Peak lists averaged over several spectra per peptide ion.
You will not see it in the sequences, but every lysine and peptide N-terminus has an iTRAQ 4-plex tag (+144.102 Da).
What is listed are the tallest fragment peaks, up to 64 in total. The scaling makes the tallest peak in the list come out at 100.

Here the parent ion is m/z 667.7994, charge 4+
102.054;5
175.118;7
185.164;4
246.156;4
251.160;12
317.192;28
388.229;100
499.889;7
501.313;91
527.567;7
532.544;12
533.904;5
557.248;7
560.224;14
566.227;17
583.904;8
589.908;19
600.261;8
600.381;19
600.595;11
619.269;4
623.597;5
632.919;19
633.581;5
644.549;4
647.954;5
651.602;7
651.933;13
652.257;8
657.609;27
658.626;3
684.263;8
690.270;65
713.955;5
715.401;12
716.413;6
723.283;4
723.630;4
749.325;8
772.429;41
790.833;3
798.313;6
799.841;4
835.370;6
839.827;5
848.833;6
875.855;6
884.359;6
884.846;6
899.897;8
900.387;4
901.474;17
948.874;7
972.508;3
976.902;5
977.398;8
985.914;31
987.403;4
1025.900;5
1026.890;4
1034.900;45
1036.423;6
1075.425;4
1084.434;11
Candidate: SAS[+79.9663]TESGFHNHTDTAEGDVLAAAR (confidence 0.35); SASTES[+79.9663]GFHNHTDTAEGDVLAAAR (confidence 0.35); SAST[+79.9663]ESGFHNHTDTAEGDVLAAAR (confidence 0.20); S[+79.9663]ASTESGFHNHTDTAEGDVLAAAR (confidence 0.05)
Protein: Amyloid-beta A4 precursor protein-binding family A member 1 (Apba1, B2RUJ5)
Residues: 82-105
Protein's organism: Mus musculus
Ions assigned, assuming the first:
175.118	y1
246.156	y2
317.192	y3
388.229	y4
501.313	y5
251.160	y5(2+)
600.381	y6
715.401	y7
772.429	y8
901.474	y9
972.508	y10
690.270	b11(2+)
798.313	b13(2+)
532.544	b13(3+)
848.833	b14(2+)
566.227	b14(3+)
884.359	b15(2+)
589.908	b15(3+)
948.874	b16(2+)
632.919	b16(3+)
651.933	b17(3+)
1034.900	b18(2+)
1084.434	b19(2+)
749.325	b13-H3PO4(2+)
839.827	b14-H2O(2+)
835.370	b15-H3PO4(2+)
985.914	b18-H3PO4(2+)
1025.900	b18-H2O(2+)
1075.425	b19-H2O(2+)
102.054	Imm-E
652.257	b17(3+) M+1
716.413	y7 M+1
884.846	b15(2+) M+1

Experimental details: The analysed material came from Mus musculus. The peptide ions were fragmented by HCD.